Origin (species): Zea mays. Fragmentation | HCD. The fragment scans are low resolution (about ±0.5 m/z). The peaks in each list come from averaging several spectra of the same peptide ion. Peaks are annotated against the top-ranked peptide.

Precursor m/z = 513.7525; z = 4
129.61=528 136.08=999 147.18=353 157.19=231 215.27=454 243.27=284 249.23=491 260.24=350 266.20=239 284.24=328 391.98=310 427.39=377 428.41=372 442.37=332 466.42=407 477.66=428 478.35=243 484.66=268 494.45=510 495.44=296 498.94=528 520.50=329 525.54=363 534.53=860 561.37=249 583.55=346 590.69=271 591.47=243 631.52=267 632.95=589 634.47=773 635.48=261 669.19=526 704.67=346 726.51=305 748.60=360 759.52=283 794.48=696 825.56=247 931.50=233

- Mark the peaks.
  498.94 (y14+++); 669.19 (y12++); 215.27 (a2); 525.54 (y9++); 147.18 (y1); 260.24 (y2); 704.67 (y13++); 726.51 (y6); 243.27 (b2); 825.56 (y7)

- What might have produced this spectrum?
  1. LESDLSASEASHVHEAELK 0.99

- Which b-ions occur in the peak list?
  b2.

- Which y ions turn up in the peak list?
  y1, y2, y6, y7, y9, y12, y13 and y14.

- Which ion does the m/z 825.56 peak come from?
  Identity of m/z 825.56: y7 - the last 7 residues (VHEAELK), charge 1+.